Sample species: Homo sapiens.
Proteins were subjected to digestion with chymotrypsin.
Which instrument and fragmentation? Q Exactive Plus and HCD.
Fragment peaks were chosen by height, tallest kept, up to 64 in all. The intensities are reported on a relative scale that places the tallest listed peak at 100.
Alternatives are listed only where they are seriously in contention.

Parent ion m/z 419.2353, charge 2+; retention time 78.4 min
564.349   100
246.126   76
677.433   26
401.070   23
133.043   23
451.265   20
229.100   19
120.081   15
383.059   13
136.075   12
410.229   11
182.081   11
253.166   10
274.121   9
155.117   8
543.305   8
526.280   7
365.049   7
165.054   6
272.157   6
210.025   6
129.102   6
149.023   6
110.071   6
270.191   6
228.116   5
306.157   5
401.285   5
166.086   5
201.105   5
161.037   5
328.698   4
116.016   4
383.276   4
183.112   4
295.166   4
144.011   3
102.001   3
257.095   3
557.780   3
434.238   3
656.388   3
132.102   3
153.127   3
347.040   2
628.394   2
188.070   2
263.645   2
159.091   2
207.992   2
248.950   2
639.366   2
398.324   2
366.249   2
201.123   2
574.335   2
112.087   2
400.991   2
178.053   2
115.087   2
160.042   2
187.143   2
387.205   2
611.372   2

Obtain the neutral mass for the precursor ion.
836.456 Da [(m/z − 1.00728) × 2].

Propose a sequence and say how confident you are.
AAMLRIY (98%)

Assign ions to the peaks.
112.09: immonium R-NH3
115.09: a(2)
136.08: immonium Y
182.08: y(1)
246.13: a(3)
263.65: b(5)-NH3^2
270.19: internal LR
272.16: b(5)^2
274.12: b(3)
295.17: y(2)
328.70: b(6)^2
383.28: internal LRI
387.21: b(4)
410.23: p-H2O^2
434.24: y(3)-NH3
451.27: y(3)
526.28: b(5)-NH3
543.31: b(5)
564.35: y(4)
628.39: a(6)
639.37: b(6)-NH3
656.39: b(6)

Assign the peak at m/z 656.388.
That peak, m/z 656.388, is b(6): the first 6 residues (AAMLRI), charge 1+.

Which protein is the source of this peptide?
Phospholipase B-like 1 (PLBD1, Q6P4A8), residues 252 to 258.